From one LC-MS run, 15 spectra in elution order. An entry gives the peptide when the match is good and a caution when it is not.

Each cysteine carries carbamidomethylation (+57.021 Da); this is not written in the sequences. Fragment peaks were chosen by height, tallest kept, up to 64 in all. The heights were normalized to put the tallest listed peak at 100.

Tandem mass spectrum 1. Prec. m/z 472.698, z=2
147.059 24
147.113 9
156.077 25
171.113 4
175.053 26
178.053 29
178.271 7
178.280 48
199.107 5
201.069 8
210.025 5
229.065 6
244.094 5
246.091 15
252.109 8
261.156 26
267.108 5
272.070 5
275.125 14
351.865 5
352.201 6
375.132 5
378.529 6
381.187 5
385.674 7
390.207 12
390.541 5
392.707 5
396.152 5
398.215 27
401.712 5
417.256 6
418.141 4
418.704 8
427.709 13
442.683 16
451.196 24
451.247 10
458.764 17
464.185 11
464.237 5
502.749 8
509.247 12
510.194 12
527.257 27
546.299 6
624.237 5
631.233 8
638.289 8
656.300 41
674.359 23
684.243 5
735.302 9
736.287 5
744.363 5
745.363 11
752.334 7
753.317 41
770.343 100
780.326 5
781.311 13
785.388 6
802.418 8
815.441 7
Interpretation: [Carbamyl]-MNEEHNK
Probability: 90%
Other contenders: none close
Calculated mass: 943.3818 Da
Backbone bonds with an ion: 6 of 6
Measured neutral mass: 943.381 Da
Residues whose order the peaks leave open: none
Labelled peaks: [(147.113, "y(1)"), (261.156, "y(2)"), (398.215, "y(3)"), (527.257, "y(4)"), (656.300, "y(5)"), (770.343, "y(6)"), (385.674, "y(6)++"), (175.053, "b(1)"), (418.141, "b(3)"), (684.243, "b(5)"), (381.187, "y(3)-NH3"), (509.247, "y(4)-H2O"), (638.289, "y(5)-H2O"), (752.334, "y(6)-H2O"), (753.317, "y(6)-NH3"), (272.070, "b(2)-NH3"), (147.059, "a(1)"), (464.185, "p-NH3++"), (244.094, "NE internal"), (252.109, "HN internal"), (267.108, "EH internal"), (396.152, "EEH internal"), (510.194, "NEEH internal")]

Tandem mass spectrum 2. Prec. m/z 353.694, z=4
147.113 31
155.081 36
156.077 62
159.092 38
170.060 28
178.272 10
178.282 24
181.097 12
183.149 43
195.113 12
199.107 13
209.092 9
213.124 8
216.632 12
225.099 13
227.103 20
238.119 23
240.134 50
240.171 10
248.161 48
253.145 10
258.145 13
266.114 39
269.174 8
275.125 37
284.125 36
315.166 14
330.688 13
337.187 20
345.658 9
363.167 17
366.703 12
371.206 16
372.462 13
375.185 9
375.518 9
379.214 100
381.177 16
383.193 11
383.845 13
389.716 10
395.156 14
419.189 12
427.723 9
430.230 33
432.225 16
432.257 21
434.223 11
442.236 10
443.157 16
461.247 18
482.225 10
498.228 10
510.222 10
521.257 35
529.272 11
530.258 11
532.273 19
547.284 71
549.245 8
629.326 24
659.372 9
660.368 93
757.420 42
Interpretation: [Carbamyl]-KEPEKPIDREK
Probability: 90%
Other contenders: none close
Calculated mass: 1410.7467 Da
Backbone bonds with an ion: 6 of 10
Measured neutral mass: 1410.747 Da
Residues whose order the peaks leave open: K1-E2, P3-K5, R9-E10
Labelled peaks: [(147.113, "y(1)"), (432.257, "y(3)"), (216.632, "y(3)++"), (547.284, "y(4)"), (660.368, "y(5)"), (330.688, "y(5)++"), (757.420, "y(6)"), (379.214, "y(6)++"), (253.145, "y(6)+++"), (371.206, "y(9)+++"), (258.145, "y(2)-H2O"), (529.272, "y(4)-H2O"), (530.258, "y(4)-NH3"), (284.125, "b(2)-NH3"), (381.177, "b(3)-NH3"), (510.222, "b(4)-NH3")]

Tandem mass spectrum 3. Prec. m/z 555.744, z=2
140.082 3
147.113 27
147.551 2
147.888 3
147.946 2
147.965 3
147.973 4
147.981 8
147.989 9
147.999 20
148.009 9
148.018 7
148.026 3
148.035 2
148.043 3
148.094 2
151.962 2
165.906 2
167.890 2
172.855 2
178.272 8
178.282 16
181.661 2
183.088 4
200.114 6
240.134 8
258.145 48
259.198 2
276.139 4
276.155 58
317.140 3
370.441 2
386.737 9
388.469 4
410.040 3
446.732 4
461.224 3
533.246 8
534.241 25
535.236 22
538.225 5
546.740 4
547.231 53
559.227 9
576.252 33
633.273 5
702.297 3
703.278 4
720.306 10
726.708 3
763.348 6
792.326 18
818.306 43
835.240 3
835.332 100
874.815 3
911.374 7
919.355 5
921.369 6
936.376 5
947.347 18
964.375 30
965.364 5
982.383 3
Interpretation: [Carbamyl]-RFNDGSDEK
Probability: 90%
Other contenders: none close
Calculated mass: 1109.4738 Da
Backbone bonds with an ion: 7 of 8
Measured neutral mass: 1109.473 Da
Residues whose order the peaks leave open: F2-N3
Labelled peaks: [(147.113, "y(1)"), (276.155, "y(2)"), (535.236, "y(5)"), (911.374, "y(8)"), (200.114, "b(1)"), (461.224, "b(3)"), (576.252, "b(4)"), (633.273, "b(5)"), (317.140, "b(5)++"), (720.306, "b(6)"), (835.332, "b(7)"), (964.375, "b(8)"), (258.145, "y(2)-H2O"), (559.227, "b(4)-NH3"), (702.297, "b(6)-H2O"), (703.278, "b(6)-NH3"), (818.306, "b(7)-NH3"), (947.347, "b(8)-NH3"), (936.376, "a(8)"), (546.740, "p-H2O++"), (547.231, "p-NH3++")]

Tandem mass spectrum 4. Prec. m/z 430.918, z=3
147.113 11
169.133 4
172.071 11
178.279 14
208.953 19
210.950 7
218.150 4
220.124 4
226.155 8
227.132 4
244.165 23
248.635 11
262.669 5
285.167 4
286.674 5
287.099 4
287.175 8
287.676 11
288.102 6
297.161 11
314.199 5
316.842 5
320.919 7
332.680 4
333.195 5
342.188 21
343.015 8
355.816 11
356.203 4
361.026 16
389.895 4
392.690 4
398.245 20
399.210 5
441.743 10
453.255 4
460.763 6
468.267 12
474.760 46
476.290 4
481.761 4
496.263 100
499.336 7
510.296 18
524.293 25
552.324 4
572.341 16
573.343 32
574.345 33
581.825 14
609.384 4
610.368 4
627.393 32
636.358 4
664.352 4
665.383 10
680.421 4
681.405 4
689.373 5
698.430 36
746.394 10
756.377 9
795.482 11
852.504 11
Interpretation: GR[Methyl]GGPGPAQRVPK
Probability: 85%
Other contenders: none close
Calculated mass: 1289.7317 Da
Backbone bonds with an ion: 10 of 12
Measured neutral mass: 1289.732 Da
Residues whose order the peaks leave open: G1-G3
Labelled peaks: [(147.113, "y(1)"), (244.165, "y(2)"), (499.336, "y(4)"), (627.393, "y(5)"), (314.199, "y(5)++"), (698.430, "y(6)"), (795.482, "y(7)"), (398.245, "y(7)++"), (852.504, "y(8)"), (285.167, "b(3)"), (342.188, "b(4)"), (220.124, "b(5)++"), (496.263, "b(6)"), (248.635, "b(6)++"), (297.161, "b(7)++"), (664.352, "b(8)"), (332.680, "b(8)++"), (474.760, "b(10)++"), (524.293, "b(11)++"), (226.155, "y(2)-H2O"), (610.368, "y(5)-NH3"), (681.405, "y(6)-NH3"), (468.267, "a(6)"), (636.358, "a(8)"), (356.203, "AQR internal"), (453.255, "PAQR internal"), (552.324, "PAQRV internal")]

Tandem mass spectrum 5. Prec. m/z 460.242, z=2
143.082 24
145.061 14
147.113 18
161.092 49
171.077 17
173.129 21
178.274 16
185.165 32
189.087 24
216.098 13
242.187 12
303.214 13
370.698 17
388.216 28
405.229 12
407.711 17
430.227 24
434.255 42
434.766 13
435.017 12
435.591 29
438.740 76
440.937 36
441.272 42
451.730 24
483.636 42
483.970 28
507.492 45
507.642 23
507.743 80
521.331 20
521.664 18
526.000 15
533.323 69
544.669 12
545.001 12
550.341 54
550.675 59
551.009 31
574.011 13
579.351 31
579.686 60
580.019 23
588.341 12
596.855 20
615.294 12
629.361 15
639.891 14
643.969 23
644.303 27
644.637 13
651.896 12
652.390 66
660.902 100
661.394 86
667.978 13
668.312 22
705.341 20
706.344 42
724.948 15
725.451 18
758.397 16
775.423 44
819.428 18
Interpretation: [Carbamyl]-TNQVMRK
Probability: 90%
Other contenders: none close
Calculated mass: 918.4705 Da
Backbone bonds with an ion: 5 of 6
Measured neutral mass: 918.469 Da
Residues whose order the peaks leave open: N2-Q3
Labelled peaks: [(147.113, "y(1)"), (303.214, "y(2)"), (434.255, "y(3)"), (533.323, "y(4)"), (775.423, "y(6)"), (388.216, "y(6)++"), (145.061, "b(1)"), (758.397, "y(6)-NH3"), (451.730, "p-NH3++")]

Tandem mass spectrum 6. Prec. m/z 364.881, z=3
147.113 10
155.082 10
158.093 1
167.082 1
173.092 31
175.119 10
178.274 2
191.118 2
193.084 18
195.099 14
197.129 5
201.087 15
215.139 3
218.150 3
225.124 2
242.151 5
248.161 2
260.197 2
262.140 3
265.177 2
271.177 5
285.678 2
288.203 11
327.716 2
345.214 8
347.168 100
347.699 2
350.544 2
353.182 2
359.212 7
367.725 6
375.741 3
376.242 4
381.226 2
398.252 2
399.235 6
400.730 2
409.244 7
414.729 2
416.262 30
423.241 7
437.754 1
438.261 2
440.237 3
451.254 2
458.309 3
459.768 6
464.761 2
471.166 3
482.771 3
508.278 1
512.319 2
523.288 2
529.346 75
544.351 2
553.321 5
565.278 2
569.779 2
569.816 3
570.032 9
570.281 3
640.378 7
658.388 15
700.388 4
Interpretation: [Carbamyl]-RRTLFQTK
Probability: 30%
Other contenders: none close
Measured neutral mass: 1091.621 Da
Labelled peaks: [(147.113, "y(1)"), (248.161, "y(2)"), (523.288, "y(4)"), (285.678, "b(4)++"), (359.212, "b(5)++"), (423.241, "b(6)++"), (438.261, "y(7)-H2O++"), (440.237, "b(3)-NH3"), (553.321, "b(4)-NH3"), (700.388, "b(5)-NH3"), (414.729, "b(6)-NH3++"), (464.761, "b(7)-H2O++")]

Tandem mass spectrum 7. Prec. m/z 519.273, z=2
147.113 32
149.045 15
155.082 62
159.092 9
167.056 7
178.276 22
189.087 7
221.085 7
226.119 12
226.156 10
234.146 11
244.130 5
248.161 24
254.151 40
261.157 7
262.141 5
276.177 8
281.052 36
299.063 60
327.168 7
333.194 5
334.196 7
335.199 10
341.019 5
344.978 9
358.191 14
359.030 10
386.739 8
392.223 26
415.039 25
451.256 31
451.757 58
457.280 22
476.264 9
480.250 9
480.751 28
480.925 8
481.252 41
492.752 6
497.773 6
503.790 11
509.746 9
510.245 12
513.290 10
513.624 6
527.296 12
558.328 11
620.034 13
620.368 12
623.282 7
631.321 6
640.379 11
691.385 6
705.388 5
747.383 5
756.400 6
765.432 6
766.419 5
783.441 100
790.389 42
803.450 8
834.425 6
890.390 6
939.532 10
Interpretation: no confident match
Measured neutral mass: 1036.531 Da

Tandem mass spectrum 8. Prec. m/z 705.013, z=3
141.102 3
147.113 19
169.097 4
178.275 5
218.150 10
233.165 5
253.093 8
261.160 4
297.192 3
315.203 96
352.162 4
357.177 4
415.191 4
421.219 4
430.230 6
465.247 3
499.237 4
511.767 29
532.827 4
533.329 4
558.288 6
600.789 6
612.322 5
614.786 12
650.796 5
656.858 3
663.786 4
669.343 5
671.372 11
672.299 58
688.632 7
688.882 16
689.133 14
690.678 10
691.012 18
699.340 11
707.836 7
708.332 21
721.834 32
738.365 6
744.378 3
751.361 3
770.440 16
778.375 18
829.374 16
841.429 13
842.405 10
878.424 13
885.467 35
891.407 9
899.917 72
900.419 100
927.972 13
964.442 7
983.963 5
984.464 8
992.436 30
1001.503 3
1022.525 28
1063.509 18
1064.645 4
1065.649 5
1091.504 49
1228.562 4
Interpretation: [Carbamyl]-GNQRIGCYVHDVIQDPAK
Probability: 75%
Other contenders: none close
Measured neutral mass: 2112.017 Da
Labelled peaks: [(147.113, "y(1)"), (218.150, "y(2)"), (315.203, "y(3)"), (430.230, "y(4)"), (558.288, "y(5)"), (671.372, "y(6)"), (770.440, "y(7)"), (885.467, "y(8)"), (1022.525, "y(9)"), (511.767, "y(9)++"), (751.361, "y(13)++"), (499.237, "b(4)"), (612.322, "b(5)"), (669.343, "b(6)"), (829.374, "b(7)"), (415.191, "b(7)++"), (992.436, "b(8)"), (1091.504, "b(9)"), (1228.562, "b(10)"), (614.786, "b(10)++"), (672.299, "b(11)++"), (721.834, "b(12)++"), (778.375, "b(13)++"), (842.405, "b(14)++"), (899.917, "b(15)++"), (983.963, "b(17)++"), (297.192, "y(3)-H2O"), (663.786, "b(11)-NH3++"), (891.407, "b(15)-NH3++"), (964.442, "a(8)"), (1063.509, "a(9)"), (699.340, "p-NH3+++"), (141.102, "PA-CO internal"), (169.097, "PA internal"), (253.093, "HD internal"), (352.162, "VHD internal"), (357.177, "IQD internal"), (465.247, "HDVI internal"), (900.419, "b(15)++ isotope"), (984.464, "b(17)++ isotope")]

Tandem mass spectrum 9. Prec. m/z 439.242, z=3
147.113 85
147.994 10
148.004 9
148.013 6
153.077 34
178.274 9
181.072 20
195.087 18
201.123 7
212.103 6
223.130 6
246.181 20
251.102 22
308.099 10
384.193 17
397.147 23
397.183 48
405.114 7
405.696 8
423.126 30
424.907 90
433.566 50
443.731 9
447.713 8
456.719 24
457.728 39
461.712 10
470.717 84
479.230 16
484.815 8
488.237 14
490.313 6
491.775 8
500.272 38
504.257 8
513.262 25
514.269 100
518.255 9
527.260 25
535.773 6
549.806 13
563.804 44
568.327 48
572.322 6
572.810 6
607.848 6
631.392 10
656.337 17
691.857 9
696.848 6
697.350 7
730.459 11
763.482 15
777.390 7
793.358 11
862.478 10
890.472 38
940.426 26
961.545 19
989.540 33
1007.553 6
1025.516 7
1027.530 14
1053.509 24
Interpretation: [Carbamyl]-HGSDITRFLVK
Probability: 85%
Other contenders: none close
Calculated mass: 1314.7044 Da
Backbone bonds with an ion: 6 of 10
Measured neutral mass: 1314.704 Da
Residues whose order the peaks leave open: G2-I5, T6-R7
Labelled peaks: [(147.113, "y(1)"), (246.181, "y(2)"), (763.482, "y(6)"), (568.327, "y(10)++"), (181.072, "b(1)"), (405.696, "b(7)++"), (479.230, "b(8)++"), (535.773, "b(9)++"), (793.358, "b(7)-NH3"), (397.183, "b(7)-NH3++"), (940.426, "b(8)-NH3"), (470.717, "b(8)-NH3++"), (1053.509, "b(9)-NH3"), (527.260, "b(9)-NH3++"), (153.077, "a(1)"), (433.566, "p-NH3+++")]

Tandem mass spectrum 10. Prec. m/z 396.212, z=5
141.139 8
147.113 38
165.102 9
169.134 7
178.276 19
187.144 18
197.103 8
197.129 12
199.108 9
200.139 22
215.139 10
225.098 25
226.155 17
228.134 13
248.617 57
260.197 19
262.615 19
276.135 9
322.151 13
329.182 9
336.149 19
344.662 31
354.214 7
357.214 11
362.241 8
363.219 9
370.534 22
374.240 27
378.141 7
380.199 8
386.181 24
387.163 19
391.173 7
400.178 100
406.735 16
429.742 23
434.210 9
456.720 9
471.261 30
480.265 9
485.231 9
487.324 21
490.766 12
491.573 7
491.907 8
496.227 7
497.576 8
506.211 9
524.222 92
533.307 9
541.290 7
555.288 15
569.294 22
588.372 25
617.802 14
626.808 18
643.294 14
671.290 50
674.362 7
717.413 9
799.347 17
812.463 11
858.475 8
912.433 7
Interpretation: DRDHFQLGT[Dehydrated]LSHTLNIK
Probability: 85%
Other contenders: none close
Calculated mass: 1976.0228 Da
Backbone bonds with an ion: 13 of 16
Measured neutral mass: 1976.024 Da
Residues whose order the peaks leave open: D1-D3, T9-L10
Labelled peaks: [(147.113, "y(1)"), (260.197, "y(2)"), (374.240, "y(3)"), (487.324, "y(4)"), (588.372, "y(5)"), (363.219, "y(6)++"), (812.463, "y(7)"), (406.735, "y(7)++"), (533.307, "y(10)++"), (387.163, "b(3)"), (524.222, "b(4)"), (262.615, "b(4)++"), (671.290, "b(5)"), (336.149, "b(5)++"), (799.347, "b(6)"), (400.178, "b(6)++"), (912.433, "b(7)"), (456.720, "b(7)++"), (485.231, "b(8)++"), (626.808, "b(11)++"), (497.576, "b(13)+++"), (357.214, "y(3)-NH3"), (354.214, "y(6)-H2O++"), (506.211, "b(4)-H2O"), (391.173, "b(6)-H2O++"), (617.802, "b(11)-H2O++"), (496.227, "a(4)"), (643.294, "a(5)"), (169.134, "T[Dehydrated]L-CO internal"), (187.144, "TL-CO internal"), (197.103, "SH-CO internal"), (197.129, "T[Dehydrated]L internal"), (200.139, "LN-CO internal"), (215.139, "TL internal"), (225.098, "SH internal"), (228.134, "LN internal"), (276.135, "FQ internal"), (329.182, "TLN internal")]

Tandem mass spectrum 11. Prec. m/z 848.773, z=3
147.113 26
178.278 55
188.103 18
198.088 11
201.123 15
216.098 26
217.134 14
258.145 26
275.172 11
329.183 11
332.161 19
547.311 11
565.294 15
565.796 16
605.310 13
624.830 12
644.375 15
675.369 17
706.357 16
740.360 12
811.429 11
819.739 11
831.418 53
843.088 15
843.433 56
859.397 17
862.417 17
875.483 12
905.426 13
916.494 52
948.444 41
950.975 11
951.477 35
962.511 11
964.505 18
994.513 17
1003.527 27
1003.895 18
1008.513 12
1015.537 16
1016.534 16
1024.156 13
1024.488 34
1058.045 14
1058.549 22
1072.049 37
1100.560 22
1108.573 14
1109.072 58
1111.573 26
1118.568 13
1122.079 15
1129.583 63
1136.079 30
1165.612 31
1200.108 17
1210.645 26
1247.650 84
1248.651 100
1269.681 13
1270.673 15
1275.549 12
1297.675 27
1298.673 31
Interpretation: LGQMRTQSLNPAPFSPLTAQQMK
Probability: 85%
Other contenders: none close
Calculated mass: 2543.2988 Da
Backbone bonds with an ion: 8 of 22
Measured neutral mass: 2543.297 Da
Residues whose order the peaks leave open: L1-L9, P11-A12, P13-F14, P16-L17, A19-M22
Labelled peaks: [(147.113, "y(1)"), (605.310, "y(5)"), (706.357, "y(6)"), (916.494, "y(8)"), (1003.527, "y(9)"), (1247.650, "y(11)"), (1015.537, "b(9)"), (1129.583, "b(10)"), (565.294, "b(10)++"), (1297.675, "b(12)"), (1111.573, "b(10)-H2O"), (1269.681, "a(12)"), (329.183, "QSL internal"), (332.161, "PFS internal"), (565.796, "b(10)++ isotope"), (1016.534, "b(9) isotope"), (1248.651, "y(11) isotope"), (1270.673, "a(12) isotope"), (1298.673, "b(12) isotope")]

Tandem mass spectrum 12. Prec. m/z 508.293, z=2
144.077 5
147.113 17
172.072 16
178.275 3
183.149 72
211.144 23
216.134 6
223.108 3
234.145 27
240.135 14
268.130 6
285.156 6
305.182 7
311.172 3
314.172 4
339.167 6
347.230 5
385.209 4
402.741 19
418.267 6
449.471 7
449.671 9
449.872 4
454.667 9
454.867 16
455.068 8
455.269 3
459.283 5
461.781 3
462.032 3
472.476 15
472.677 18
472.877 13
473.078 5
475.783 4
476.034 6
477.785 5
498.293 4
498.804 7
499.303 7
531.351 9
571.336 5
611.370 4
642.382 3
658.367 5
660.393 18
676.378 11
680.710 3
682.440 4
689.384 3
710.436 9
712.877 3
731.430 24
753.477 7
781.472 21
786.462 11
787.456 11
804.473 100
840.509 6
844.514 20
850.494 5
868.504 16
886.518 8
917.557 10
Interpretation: [Carbamyl]-QLAELAISK
Probability: 90%
Other contenders: none close
Calculated mass: 1014.5710 Da
Backbone bonds with an ion: 8 of 8
Measured neutral mass: 1014.571 Da
Residues whose order the peaks leave open: none
Labelled peaks: [(147.113, "y(1)"), (234.145, "y(2)"), (347.230, "y(3)"), (418.267, "y(4)"), (531.351, "y(5)"), (660.393, "y(6)"), (731.430, "y(7)"), (844.514, "y(8)"), (172.072, "b(1)"), (285.156, "b(2)"), (216.134, "y(2)-H2O"), (642.382, "y(6)-H2O"), (268.130, "b(2)-NH3"), (339.167, "b(3)-NH3"), (144.077, "a(1)"), (314.172, "LAE internal"), (385.209, "AELA internal")]

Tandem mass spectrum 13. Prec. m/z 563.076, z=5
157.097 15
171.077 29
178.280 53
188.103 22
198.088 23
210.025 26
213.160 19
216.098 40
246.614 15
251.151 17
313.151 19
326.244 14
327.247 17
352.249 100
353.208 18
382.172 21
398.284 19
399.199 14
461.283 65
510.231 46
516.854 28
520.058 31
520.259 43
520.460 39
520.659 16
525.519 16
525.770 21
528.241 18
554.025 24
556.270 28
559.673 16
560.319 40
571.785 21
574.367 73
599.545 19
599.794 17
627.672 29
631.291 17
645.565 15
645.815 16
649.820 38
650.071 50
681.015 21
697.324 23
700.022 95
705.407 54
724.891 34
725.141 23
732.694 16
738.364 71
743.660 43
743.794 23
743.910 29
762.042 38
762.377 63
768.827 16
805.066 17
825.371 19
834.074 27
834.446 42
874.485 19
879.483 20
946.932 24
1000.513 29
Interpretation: QSPSQAN[Deamidated]GCSDHRPIDILEMLSRAK
Probability: 75%
Other contenders: QSPSQANGCSDHR[Deamidated]PIDILEMLSRAK, probability 5%
Measured neutral mass: 2810.344 Da
Labelled peaks, taking the likeliest candidate: [(461.283, "y(4)"), (574.367, "y(5)"), (705.407, "y(6)"), (353.208, "y(6)++"), (834.446, "y(7)"), (560.319, "y(14)+++"), (627.672, "y(16)+++"), (681.015, "y(17)+++"), (700.022, "y(18)+++"), (738.364, "y(19)+++"), (762.042, "y(20)+++"), (520.058, "y(23)^5"), (216.098, "b(2)"), (313.151, "b(3)"), (528.241, "b(5)"), (198.088, "b(2)-H2O"), (382.172, "b(4)-H2O"), (510.231, "b(5)-H2O"), (188.103, "a(2)"), (559.673, "p-NH3^5"), (520.259, "y(23)^5 isotope"), (520.460, "y(23)^5 2nd isotope"), (520.659, "y(23)^5 3rd isotope"), (762.377, "y(20)+++ isotope")]

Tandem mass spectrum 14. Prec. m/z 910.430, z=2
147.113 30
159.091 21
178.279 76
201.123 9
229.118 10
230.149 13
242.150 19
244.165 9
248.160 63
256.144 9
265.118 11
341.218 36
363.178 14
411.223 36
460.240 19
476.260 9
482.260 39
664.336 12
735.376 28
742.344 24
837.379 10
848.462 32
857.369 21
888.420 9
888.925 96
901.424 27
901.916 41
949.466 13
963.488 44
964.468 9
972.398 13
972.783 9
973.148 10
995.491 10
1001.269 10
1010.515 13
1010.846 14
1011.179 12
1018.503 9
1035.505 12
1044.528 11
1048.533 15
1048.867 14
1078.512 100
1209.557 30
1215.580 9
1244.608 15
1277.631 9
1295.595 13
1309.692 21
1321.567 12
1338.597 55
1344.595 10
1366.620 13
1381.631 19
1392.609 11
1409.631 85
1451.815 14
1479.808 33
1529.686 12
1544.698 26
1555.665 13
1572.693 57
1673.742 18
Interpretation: [Carbamyl]-YRISTAIDDMEAYTK
Probability: 65%
Other contenders: none close
Measured neutral mass: 1818.845 Da
Labelled peaks: [(147.113, "y(1)"), (248.160, "y(2)"), (411.223, "y(3)"), (482.260, "y(4)"), (742.344, "y(6)"), (857.369, "y(7)"), (972.398, "y(8)"), (1344.595, "y(12)"), (363.178, "b(2)"), (476.260, "b(3)"), (664.336, "b(5)"), (735.376, "b(6)"), (848.462, "b(7)"), (963.488, "b(8)"), (1078.512, "b(9)"), (1209.557, "b(10)"), (1338.597, "b(11)"), (1409.631, "b(12)"), (1572.693, "b(13)"), (1673.742, "b(14)"), (837.379, "b(14)++"), (230.149, "y(2)-H2O"), (1321.567, "b(11)-NH3"), (1392.609, "b(12)-NH3"), (1555.665, "b(13)-NH3"), (1381.631, "a(12)"), (1544.698, "a(13)"), (901.424, "p-H2O++"), (901.916, "p-NH3++"), (201.123, "IS internal"), (229.118, "ID internal"), (265.118, "YT internal")]

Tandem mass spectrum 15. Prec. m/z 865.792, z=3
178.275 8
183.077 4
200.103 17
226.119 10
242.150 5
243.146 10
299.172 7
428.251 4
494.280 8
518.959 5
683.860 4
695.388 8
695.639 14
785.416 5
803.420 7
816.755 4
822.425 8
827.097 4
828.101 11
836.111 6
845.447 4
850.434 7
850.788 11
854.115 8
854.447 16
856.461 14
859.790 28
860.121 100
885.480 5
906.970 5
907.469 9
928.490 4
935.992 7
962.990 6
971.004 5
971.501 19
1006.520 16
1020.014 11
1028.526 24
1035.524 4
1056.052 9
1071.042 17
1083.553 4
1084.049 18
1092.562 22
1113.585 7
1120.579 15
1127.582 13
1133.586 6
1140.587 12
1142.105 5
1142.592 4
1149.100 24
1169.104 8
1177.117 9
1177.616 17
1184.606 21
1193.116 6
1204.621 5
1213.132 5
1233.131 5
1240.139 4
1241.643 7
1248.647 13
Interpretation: no peptide assigned
Measured neutral mass: 2594.354 Da

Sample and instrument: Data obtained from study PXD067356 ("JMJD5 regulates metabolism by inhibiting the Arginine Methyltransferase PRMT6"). The study covers Homo sapiens and Mus musculus. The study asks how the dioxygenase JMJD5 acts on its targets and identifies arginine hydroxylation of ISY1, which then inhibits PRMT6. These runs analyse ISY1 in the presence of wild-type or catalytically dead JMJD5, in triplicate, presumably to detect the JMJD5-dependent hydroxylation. The sample: genotype: JMJD5 wild type. The sample was digested using trypsin. The mass spectrometer used was Orbitrap Fusion Lumos, with HCD as the fragmentation method.